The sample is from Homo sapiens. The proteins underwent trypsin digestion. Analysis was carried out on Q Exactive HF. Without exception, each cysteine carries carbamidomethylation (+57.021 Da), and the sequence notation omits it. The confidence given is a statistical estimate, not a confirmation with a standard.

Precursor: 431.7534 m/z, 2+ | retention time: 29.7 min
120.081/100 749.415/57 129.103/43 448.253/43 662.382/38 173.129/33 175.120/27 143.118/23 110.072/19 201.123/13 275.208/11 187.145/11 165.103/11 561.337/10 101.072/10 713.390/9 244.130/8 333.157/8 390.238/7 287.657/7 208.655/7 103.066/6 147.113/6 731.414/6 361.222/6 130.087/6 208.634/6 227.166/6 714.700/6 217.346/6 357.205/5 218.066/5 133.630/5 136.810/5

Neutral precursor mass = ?
861.492 Da, found by subtracting 1.00728 from the m/z and multiplying the difference by 2.

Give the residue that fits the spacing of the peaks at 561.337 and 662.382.
gap=101.045; residue=threonine (T); residue mass=101.048

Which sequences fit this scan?
ISTISSVR
Reliability: firm, 99%
Not ruled out: none

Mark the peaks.
a2+	173.129
y1+	175.120
b2+	201.123
y3+	361.222
y4+	448.253
y5+	561.337
y6+	662.382
y7-H2O+	731.414
y7+	749.415

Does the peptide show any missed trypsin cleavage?
None were missed.

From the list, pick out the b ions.
b2.